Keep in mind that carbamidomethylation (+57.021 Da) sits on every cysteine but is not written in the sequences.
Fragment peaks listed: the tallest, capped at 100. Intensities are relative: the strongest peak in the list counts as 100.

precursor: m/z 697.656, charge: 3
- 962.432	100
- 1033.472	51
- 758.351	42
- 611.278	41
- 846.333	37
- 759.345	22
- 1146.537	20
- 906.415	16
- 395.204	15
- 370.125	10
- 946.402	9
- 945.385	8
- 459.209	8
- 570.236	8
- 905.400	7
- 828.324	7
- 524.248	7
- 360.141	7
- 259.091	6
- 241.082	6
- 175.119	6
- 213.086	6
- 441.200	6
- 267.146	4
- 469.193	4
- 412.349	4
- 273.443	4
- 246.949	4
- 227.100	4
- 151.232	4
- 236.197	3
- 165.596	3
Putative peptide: EEEVTEEVLAGFFSEYGR, 0.99
Formula: C93H135N21O34
Calculated mass: 2089.9480 Da
Explained intensity: 80%
Cleavages seen: 11 of 17
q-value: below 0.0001
Order taken from the database: E3-E7, Y16-G17
Peak identities:
y1+ 175.119
b2-H2O+ 241.082
b2+ 259.091
a3+ 360.141
b3-H2O+ 370.125
y3+ 395.204
internal-EEVT 459.209
b4-H2O+ 469.193
y4+ 524.248
b5-H2O+ 570.236
y5+ 611.278
y6+ 758.351
b7-H2O+ 828.324
b7+ 846.333
y7+ 905.400
y8+ 962.432
y9+ 1033.472
y10+ 1146.537

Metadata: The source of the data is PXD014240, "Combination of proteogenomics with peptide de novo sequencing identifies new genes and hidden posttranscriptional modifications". The sample under study is from Sordaria macrospora. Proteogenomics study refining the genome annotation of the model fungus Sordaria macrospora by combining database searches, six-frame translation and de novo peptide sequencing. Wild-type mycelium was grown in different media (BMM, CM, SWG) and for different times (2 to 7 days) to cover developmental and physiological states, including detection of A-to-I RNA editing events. Sample details: strain: R19027 (wild type); genotype: wild type; genome: PRJNA391581; material: mycelium; time: 7 days; medium: BMM liquid medium; method: trypsin digestion, pH 8. Digestion of the proteins employed trypsin.